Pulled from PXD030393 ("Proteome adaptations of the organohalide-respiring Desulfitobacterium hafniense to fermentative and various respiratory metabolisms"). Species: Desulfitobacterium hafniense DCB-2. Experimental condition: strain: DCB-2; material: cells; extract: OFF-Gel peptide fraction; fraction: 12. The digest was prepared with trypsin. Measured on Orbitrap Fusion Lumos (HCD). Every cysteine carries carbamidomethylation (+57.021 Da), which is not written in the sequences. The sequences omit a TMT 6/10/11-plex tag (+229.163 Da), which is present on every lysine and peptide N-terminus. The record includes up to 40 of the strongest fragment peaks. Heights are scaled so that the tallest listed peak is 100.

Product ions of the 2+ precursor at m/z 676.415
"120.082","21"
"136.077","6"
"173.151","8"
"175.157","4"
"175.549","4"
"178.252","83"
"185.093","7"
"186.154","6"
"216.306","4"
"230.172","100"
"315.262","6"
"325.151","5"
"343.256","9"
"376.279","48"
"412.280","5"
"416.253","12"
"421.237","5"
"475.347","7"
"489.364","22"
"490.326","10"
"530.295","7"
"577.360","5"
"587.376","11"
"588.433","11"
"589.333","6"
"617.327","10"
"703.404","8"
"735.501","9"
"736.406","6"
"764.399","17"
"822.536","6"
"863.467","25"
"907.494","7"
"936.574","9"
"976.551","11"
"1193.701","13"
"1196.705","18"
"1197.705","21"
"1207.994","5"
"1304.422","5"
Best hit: WNSFVLK (confident, 99%)
Modified residues: only the fixed ones
Elemental formula: C60[13C]8H104N12[15N]2O14
Monoisotopic mass: 1350.8066 Da
Share of listed intensity explained: 55%
Bond coverage: 6 of 6
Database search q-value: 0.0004
Measured neutral mass: 1350.815 Da
Peak labels: 376.279 y1+ +K; 489.364 y2+ +L; 588.433 y3+ +V; 735.501 y4+ +F; 822.536 y5+ +S; 936.574 y6+ +N; 416.253 b1+ +W; 530.295 b2+ +N; 617.327 b3+ +S; 764.399 b4+ +F; 863.467 b5+ +V; 976.551 b6+ +L; 589.333 a3+; 736.406 a4+; 120.082 immonium F; 230.172 cleaved tag